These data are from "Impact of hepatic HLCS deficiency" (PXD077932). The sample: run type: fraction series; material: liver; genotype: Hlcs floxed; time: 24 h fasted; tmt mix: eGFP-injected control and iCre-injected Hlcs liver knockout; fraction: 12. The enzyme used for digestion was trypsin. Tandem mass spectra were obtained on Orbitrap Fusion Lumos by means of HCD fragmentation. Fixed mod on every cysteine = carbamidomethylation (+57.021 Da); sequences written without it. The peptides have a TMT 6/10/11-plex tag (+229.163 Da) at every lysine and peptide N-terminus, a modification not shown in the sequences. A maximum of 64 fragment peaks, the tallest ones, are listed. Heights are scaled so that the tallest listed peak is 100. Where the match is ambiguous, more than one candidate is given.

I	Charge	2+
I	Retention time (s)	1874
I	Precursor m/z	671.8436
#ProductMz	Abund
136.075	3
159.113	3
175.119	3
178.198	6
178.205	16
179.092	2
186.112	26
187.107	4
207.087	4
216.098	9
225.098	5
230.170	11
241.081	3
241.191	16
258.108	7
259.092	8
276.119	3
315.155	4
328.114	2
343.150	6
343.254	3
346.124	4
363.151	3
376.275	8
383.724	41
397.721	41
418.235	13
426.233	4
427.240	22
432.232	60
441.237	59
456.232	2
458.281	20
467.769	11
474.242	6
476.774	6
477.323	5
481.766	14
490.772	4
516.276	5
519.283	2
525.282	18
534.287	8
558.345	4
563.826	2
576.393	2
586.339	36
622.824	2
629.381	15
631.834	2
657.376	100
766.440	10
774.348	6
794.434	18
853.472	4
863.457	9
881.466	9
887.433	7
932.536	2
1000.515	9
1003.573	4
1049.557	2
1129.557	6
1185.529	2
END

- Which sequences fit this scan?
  {"LDQAHSVSQE": "very strong"}

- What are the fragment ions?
  276.119 (y2), 363.151 (y3), 343.254 (b1), 458.281 (b2), 586.339 (b3), 657.376 (b4), 794.434 (b5), 397.721 (b5^2), 881.466 (b6), 441.237 (b6^2), 490.772 (b7^2), 534.287 (b8^2), 258.108 (y2-H2O), 259.092 (y2-NH3), 346.124 (y3-NH3), 863.457 (b6-H2O), 432.232 (b6-H2O^2), 481.766 (b7-H2O^2), 1049.557 (b8-H2O), 525.282 (b8-H2O^2), 558.345 (a3), 629.381 (a4), 766.440 (a5), 853.472 (a6), 159.113 (internal SV-CO), 187.107 (internal SV), 207.087 (internal HS-H2O), 216.098 (internal SQ), 225.098 (internal HS), 230.170 (tag ion)

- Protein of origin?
  Adhesion G protein-coupled receptor G3 (Adgrg3, Q8R0T6), residues 533 to 542.